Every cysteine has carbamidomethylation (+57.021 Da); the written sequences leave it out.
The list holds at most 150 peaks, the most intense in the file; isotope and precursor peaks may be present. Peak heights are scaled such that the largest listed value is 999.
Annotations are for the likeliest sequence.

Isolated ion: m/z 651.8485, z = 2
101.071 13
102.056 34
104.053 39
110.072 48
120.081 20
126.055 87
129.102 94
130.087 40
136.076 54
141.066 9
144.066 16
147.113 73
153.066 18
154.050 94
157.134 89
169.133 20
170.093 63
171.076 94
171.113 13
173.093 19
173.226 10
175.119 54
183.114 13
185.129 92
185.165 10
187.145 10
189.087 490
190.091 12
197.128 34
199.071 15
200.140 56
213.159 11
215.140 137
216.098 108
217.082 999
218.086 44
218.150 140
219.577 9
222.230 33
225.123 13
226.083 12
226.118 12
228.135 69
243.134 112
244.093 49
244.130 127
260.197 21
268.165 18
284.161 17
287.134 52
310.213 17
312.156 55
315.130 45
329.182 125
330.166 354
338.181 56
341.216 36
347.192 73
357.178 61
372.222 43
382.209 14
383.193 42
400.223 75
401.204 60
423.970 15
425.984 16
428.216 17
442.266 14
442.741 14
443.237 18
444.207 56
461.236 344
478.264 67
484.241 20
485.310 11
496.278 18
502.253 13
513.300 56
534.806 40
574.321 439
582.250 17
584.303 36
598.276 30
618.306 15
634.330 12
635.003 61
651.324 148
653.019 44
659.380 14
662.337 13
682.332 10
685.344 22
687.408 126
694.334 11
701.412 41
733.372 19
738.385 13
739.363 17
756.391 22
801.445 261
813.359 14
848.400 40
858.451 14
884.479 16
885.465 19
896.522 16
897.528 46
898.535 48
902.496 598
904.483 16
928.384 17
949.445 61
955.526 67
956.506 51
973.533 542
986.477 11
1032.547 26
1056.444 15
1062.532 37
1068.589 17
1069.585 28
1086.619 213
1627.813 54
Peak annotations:
147.113,y1
218.150,y2
347.192,y3
461.236,y4
574.321,y5
687.408,y6
801.445,y7
902.496,y8
973.533,y9
1086.619,y10
217.082,b2
330.166,b3
401.204,b4
502.253,b5
956.506,b9
129.102,y1-H2O
130.087,y1-NH3
200.140,y2-H2O
329.182,y3-H2O
444.207,y4-NH3
884.479,y8-H2O
885.465,y8-NH3
442.741,y8-H2O++
443.237,y8-NH3++
955.526,y9-H2O
478.264,y9-H2O++
1069.585,y10-NH3
534.806,y10-H2O++
199.071,b2-H2O
312.156,b3-H2O
383.193,b4-H2O
484.241,b5-H2O
189.087,a2
157.134,int. LA-CO
173.093,int. AT
185.129,int. LA
215.140,int. EL-CO
216.098,int. TN
225.123,int. EL-H2O
226.083,int. NE-H2O
228.135,int. NI
243.134,int. EL
244.093,int. NE
287.134,int. ATN
315.130,int. NEA
341.216,int. NII
357.178,int. INE
400.223,int. LATN
428.216,int. INEA
442.266,int. TNII
102.056,imm E
190.091,a2 13C
218.086,b2 13C
Putative IDs:
1) SELATNIINEAK, probability 0.99
PTMs: none
Error: -0.2 ppm
Share of listed intensity explained: 75%
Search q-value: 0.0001
Measured neutral mass: 1301.682 Da

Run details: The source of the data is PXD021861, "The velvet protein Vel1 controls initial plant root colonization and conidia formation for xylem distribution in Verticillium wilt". This one is from Verticillium dahliae JR2. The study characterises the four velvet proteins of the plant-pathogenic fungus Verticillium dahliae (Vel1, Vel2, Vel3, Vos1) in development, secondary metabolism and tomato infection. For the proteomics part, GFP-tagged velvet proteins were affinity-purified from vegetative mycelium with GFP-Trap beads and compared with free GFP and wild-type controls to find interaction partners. Sample conditions: strain: JR2; material: mycelium; medium: potato dextrose medium; time: 72 h growth; extract: GFP-Trap affinity pull-down. For digestion, trypsin was used. The instrument used was Q Exactive HF. The software merged each recognised isotope cluster into one peak at charge 1.